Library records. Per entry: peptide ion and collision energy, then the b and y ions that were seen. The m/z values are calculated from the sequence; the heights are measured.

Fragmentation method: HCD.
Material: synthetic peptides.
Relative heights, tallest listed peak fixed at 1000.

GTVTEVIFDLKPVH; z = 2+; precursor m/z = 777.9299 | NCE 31
MZ=156.077|INT=580 [y_1],
MZ=159.076|INT=70 [b_2],
MZ=255.145|INT=60 [y_2],
MZ=258.145|INT=90 [b_3],
MZ=352.198|INT=1000 [y_3],
MZ=359.193|INT=190 [b_4],
MZ=428.240|INT=30 [y_7^2],
MZ=480.293|INT=270 [y_4],
MZ=484.782|INT=50 [y_8^2],
MZ=488.235|INT=220 [b_5],
MZ=534.316|INT=80 [y_9^2],
MZ=587.304|INT=180 [b_6],
MZ=593.377|INT=300 [y_5],
MZ=598.837|INT=30 [y_10^2],
MZ=649.361|INT=180 [y_11^2],
MZ=698.895|INT=50 [y_12^2],
MZ=700.388|INT=180 [b_7],
MZ=708.404|INT=260 [y_6],
MZ=855.472|INT=640 [y_7],
MZ=962.483|INT=30 [b_9],
MZ=968.556|INT=640 [y_8],
MZ=1067.625|INT=350 [y_9],
MZ=1075.567|INT=30 [b_10],
MZ=1196.667|INT=190 [y_10],
MZ=1297.715|INT=190 [y_11],
MZ=1399.783|INT=30 [b_13]

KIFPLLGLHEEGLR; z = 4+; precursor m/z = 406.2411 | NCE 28
MZ=175.119|INT=30 [y_1],
MZ=341.858|INT=40 [y_9^3],
MZ=345.224|INT=50 [y_3],
MZ=370.688|INT=540 [y_6^2],
MZ=389.255|INT=280 [b_3],
MZ=411.903|INT=20 [y_11^3],
MZ=427.230|INT=110 [y_7^2],
MZ=455.741|INT=850 [y_8^2],
MZ=474.267|INT=80 [y_4],
MZ=486.307|INT=320 [b_4],
MZ=512.283|INT=1000 [y_9^2],
MZ=568.825|INT=50 [y_10^2],
MZ=599.392|INT=250 [b_5],
MZ=603.310|INT=170 [y_5],
MZ=740.369|INT=80 [y_6],
MZ=910.474|INT=20 [y_8]

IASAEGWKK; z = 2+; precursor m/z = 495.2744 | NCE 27
MZ=147.113|INT=60 [y_1],
MZ=185.128|INT=450 [b_2],
MZ=272.160|INT=60 [b_3],
MZ=275.208|INT=40 [y_2],
MZ=359.698|INT=20 [y_6^2],
MZ=403.214|INT=320 [y_7^2],
MZ=438.732|INT=320 [y_8^2],
MZ=461.287|INT=10 [y_3],
MZ=472.240|INT=20 [b_5],
MZ=518.309|INT=100 [y_4],
MZ=647.351|INT=110 [y_5],
MZ=715.341|INT=10 [b_7],
MZ=718.388|INT=120 [y_6],
MZ=805.420|INT=1000 [y_7],
MZ=843.436|INT=10 [b_8],
MZ=876.457|INT=450 [y_8]

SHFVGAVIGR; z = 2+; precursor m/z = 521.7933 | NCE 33
MZ=175.119|INT=60 [y_1],
MZ=225.098|INT=1000 [b_2],
MZ=232.140|INT=20 [y_2],
MZ=345.224|INT=30 [y_3],
MZ=372.167|INT=480 [b_3],
MZ=444.293|INT=30 [y_4],
MZ=471.235|INT=60 [b_4],
MZ=478.277|INT=140 [y_9^2],
MZ=515.330|INT=50 [y_5],
MZ=528.257|INT=10 [b_5],
MZ=572.352|INT=440 [y_6],
MZ=599.294|INT=20 [b_6],
MZ=671.420|INT=500 [y_7],
MZ=698.362|INT=10 [b_7],
MZ=818.488|INT=890 [y_8]

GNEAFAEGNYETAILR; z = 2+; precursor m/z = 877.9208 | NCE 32
MZ=172.072|INT=310 [b_2],
MZ=175.119|INT=170 [y_1],
MZ=288.203|INT=140 [y_2],
MZ=301.114|INT=350 [b_3],
MZ=372.151|INT=180 [b_4],
MZ=401.287|INT=70 [y_3],
MZ=472.324|INT=100 [y_4],
MZ=519.220|INT=70 [b_5],
MZ=573.372|INT=210 [y_5],
MZ=590.257|INT=40 [b_6],
MZ=702.414|INT=160 [y_6],
MZ=719.299|INT=20 [b_7],
MZ=865.478|INT=220 [y_7],
MZ=979.521|INT=160 [y_8],
MZ=1036.542|INT=930 [y_9],
MZ=1165.585|INT=700 [y_10],
MZ=1236.622|INT=1000 [y_11],
MZ=1383.690|INT=630 [y_12],
MZ=1454.727|INT=170 [y_13]

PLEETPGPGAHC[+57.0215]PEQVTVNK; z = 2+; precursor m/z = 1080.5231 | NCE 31
MZ=211.144|INT=283 [b_2],
MZ=261.156|INT=457 [y_2],
MZ=340.187|INT=435 [b_3],
MZ=360.224|INT=239 [y_3],
MZ=461.272|INT=370 [y_4],
MZ=469.229|INT=370 [b_4],
MZ=560.340|INT=87 [y_5],
MZ=570.277|INT=435 [b_5],
MZ=718.851|INT=65 [y_13^2],
MZ=747.362|INT=65 [y_14^2],
MZ=795.888|INT=848 [y_15^2],
MZ=800.857|INT=196 [b_15^2],
MZ=846.412|INT=87 [y_16^2],
MZ=900.915|INT=196 [b_17^2],
MZ=914.494|INT=391 [y_8],
MZ=975.455|INT=196 [y_18^2],
MZ=1074.525|INT=239 [y_9],
MZ=1086.521|INT=196 [b_11],
MZ=1211.584|INT=65 [y_10],
MZ=1246.552|INT=217 [b_12],
MZ=1436.695|INT=239 [y_13],
MZ=1493.717|INT=87 [y_14],
MZ=1590.769|INT=1000 [y_15],
MZ=1699.774|INT=109 [b_16]

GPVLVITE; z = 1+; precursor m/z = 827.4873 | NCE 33
MZ=155.081|INT=250 [b_2],
MZ=249.108|INT=250 [y_2],
MZ=254.150|INT=840 [b_3],
MZ=362.192|INT=60 [y_3],
MZ=367.234|INT=990 [b_4],
MZ=461.261|INT=30 [y_4],
MZ=466.302|INT=1000 [b_5],
MZ=574.345|INT=30 [y_5],
MZ=579.386|INT=200 [b_6],
MZ=680.434|INT=50 [b_7]

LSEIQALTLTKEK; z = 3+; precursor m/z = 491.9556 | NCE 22
MZ=201.123|INT=150 [b_2],
MZ=309.695|INT=10 [y_5^2],
MZ=330.166|INT=30 [b_3],
MZ=360.219|INT=30 [y_6^2],
MZ=443.250|INT=20 [b_4],
MZ=452.279|INT=20 [y_8^2],
MZ=505.298|INT=40 [y_4],
MZ=516.308|INT=90 [y_9^2],
MZ=572.850|INT=150 [y_10^2],
MZ=618.382|INT=50 [y_5],
MZ=637.372|INT=670 [y_11^2],
MZ=642.346|INT=50 [b_6],
MZ=680.888|INT=1000 [y_12^2],
MZ=719.430|INT=100 [y_6],
MZ=832.514|INT=20 [y_7],
MZ=903.551|INT=30 [y_8],
MZ=1031.609|INT=10 [y_9]